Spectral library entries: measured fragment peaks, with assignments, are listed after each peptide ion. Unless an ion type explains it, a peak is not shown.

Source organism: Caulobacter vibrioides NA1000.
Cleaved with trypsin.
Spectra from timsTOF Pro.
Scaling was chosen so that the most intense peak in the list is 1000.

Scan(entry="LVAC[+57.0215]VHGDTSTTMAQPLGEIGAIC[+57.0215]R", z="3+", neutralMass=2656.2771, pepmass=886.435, peakList={331.14: (28, "VAC[+57.0215] internal"), 335.15: (40, "y2"), 397.21: (36, "PLGE internal"), 448.23: (32, "y3"), 510.29: (39, "PLGEI internal"), 576.29: (181, "y5"), 634.33: (21, "y12-NH3++"), 689.37: (104, "y6"), 713.83: (17, "b14-H2O++"), 777.86: (27, "b15-H2O++"), 818.41: (39, "y7"), 875.44: (165, "y8"), 953.45: (21, "b9"), 988.53: (49, "y9"), 1040.49: (12, "b10"), 1085.58: (1000, "y10"), 1123.52: (27, "b11-H2O"), 1141.54: (26, "b11"), 1195.62: (70, "y11-H2O"), 1213.64: (113, "y11"), 1224.57: (97, "b12-H2O"), 1242.58: (22, "b12"), 1284.65: (29, "y12"), 1355.60: (68, "b13-H2O"), 1373.61: (117, "b13"), 1444.65: (128, "b14"), 1572.72: (223, "b15"), 1669.76: (45, "b16"), 1968.90: (35, "b19"), 2081.99: (44, "b20"), 2210.06: (11, "b22"), 2657.28: (31, "p")})
P(correct): 99%

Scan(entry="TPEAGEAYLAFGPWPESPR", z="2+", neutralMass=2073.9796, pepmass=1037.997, peakList={359.20: (148, "y3"), 399.19: (124, "b4"), 456.21: (148, "b5"), 585.25: (688, "b6"), 585.30: (555, "y5"), 656.29: (1000, "b7"), 819.35: (167, "b8"), 925.45: (862, "y8"), 1072.53: (608, "y9"), 1143.56: (809, "y10"), 1150.54: (218, "b11"), 1419.71: (252, "y12")})
P(correct): 99%

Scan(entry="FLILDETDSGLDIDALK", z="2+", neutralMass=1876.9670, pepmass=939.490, peakList={331.23: (269, "y3"), 374.24: (1000, "b3"), 446.26: (276, "y4"), 487.32: (233, "b4"), 787.45: (187, "y7"), 809.42: (258, "y15++"), 947.47: (184, "b8"), 1046.54: (216, "y10"), 1147.57: (269, "y11"), 1276.61: (219, "y12")})
P(correct): 99%